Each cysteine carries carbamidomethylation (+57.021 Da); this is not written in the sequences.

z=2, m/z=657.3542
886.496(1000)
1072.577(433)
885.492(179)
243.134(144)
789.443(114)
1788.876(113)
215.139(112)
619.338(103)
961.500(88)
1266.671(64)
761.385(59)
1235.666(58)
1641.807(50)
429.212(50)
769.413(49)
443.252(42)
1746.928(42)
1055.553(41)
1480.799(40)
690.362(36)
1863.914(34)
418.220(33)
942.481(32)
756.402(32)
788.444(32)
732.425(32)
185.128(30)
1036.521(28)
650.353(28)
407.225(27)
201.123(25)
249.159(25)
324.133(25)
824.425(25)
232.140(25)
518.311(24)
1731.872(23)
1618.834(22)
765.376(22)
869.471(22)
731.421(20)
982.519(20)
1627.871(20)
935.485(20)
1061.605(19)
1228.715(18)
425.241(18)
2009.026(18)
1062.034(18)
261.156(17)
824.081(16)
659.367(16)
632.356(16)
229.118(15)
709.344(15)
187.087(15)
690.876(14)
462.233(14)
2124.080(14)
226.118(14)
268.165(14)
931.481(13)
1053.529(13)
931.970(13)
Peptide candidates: {"LEWPGISLWGR": 0.99}
PTMs: none
Elemental formula: C63H92N16O15
Precursor mass error: +0.8 ppm
Intensity explained: 17%
Bond coverage: 6 of 10
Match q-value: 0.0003
Precursor neutral mass: 1312.694 Da
Annotation: {"215.14": "a_2", "232.14": "y_2", "243.13": "b_2", "418.22": "y_3", "429.21": "b_3", "443.25": "y_8 2+", "731.42": "y_6", "788.44": "y_7", "885.49": "y_8"}

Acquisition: Sample source (organism): Nematostella vectensis. The proteins were cleaved with trypsin. Data acquired on Q Exactive. Note that fragments of known charge are reported as if singly charged.